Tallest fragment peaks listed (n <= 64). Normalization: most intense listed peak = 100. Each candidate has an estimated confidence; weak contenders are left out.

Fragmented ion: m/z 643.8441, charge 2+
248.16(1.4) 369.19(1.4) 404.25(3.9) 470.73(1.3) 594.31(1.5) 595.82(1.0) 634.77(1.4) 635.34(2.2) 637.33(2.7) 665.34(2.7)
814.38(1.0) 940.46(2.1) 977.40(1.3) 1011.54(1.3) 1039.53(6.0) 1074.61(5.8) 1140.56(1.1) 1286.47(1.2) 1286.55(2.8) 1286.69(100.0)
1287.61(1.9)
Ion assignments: 248.16: y2 +TK, 404.25: y4 +GV, 1074.61: y10, 369.19: b3 +PDR, 665.34: b6 +APQ, 940.46: b9 +FAG, 470.73: b9++, 1039.53: b10 +V, 1140.56: b11 +T, 1011.54: a10, 635.34: precursor-NH3++, 1286.69: precursor
Best match: PDRAPQFAGVTK, very strong, 99%
Modifications: none; Molecular formula: C57H91N17O17; Monoisotopic mass: 1285.6779 Da; Matched intensity: 90%; Backbone bonds with an ion: 7 of 11; From protein: Aminoacyl peptidase (CCNA_02753, A0A0H3C9W9); Location: 541-552; Taxon: Caulobacter vibrioides; Precursor neutral mass: 1285.674 Da; Residues whose order the peaks leave open: P1-D2, A4-Q6, F7-A8

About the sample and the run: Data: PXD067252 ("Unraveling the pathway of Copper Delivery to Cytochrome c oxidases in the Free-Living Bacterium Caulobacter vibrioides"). Source species: Caulobacter vibrioides NA1000. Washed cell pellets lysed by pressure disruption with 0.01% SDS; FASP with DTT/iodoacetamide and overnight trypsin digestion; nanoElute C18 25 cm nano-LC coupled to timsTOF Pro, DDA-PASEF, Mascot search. Peptides were produced with trypsin as the protease. The mass spectrometer was timsTOF Pro.